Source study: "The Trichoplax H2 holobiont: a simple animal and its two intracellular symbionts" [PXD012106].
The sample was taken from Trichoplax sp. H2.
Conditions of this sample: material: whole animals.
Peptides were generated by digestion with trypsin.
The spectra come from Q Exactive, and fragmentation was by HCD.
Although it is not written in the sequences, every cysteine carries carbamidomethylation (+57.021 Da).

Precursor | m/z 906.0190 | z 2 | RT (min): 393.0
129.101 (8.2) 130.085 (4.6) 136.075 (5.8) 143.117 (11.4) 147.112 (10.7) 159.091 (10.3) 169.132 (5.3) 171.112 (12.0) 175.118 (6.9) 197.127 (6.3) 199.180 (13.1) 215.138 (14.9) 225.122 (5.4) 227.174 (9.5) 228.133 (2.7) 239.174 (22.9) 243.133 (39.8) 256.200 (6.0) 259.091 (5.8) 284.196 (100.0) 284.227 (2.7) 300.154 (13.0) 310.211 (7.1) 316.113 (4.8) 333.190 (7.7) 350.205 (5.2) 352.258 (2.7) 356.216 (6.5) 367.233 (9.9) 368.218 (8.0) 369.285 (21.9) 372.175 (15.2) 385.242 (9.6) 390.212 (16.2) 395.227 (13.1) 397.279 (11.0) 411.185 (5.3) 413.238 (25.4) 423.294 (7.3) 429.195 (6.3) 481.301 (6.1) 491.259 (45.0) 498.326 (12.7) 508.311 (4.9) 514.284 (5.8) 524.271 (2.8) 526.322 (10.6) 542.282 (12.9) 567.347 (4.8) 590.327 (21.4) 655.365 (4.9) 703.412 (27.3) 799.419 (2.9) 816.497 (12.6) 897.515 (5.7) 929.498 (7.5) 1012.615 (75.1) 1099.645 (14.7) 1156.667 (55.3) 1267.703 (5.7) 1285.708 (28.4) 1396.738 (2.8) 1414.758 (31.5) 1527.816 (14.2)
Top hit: LGILEEGSPVILVTGWK
Match confidence: 99%
Next best: none
Formula: C85H139N19O24
Calculated mass: 1810.0240 Da
Matched intensity: 82%
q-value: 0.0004
Source protein: Pyruvate kinase (TRIADDRAFT_35480, B3RNS0)
Residues: 456-472
Precursor neutral mass: 1810.023 Da
Order taken from the database: L1-G2, P9-V10
Matched peaks:
147.11,y1
333.19,y2
390.21,y3
491.26,y4
590.33,y5
703.41,y6
816.50,y7
1012.62,y9
1099.65,y10
1156.67,y11
1285.71,y12
1414.76,y13
171.11,b2
284.20,b3
397.28,b4
526.32,b5
655.37,b6
799.42,b8
129.10,y1-H2O
130.09,y1-NH3
1267.70,y12-H2O
1396.74,y13-H2O
508.31,b5-H2O
143.12,a2
256.20,a3
369.29,a4
498.33,a5
169.13,internal-PV-CO
197.13,internal-PV
199.18,internal-IL-CO
215.14,internal-LE-CO
225.12,internal-LE-H2O
227.17,internal-IL
243.13,internal-LE
259.09,internal-EE
310.21,internal-PVI
316.11,internal-EEG
356.22,internal-ILE
372.18,internal-LEE
413.24,internal-GILE
423.29,internal-PVIL
429.20,internal-LEEG
159.09,immonium W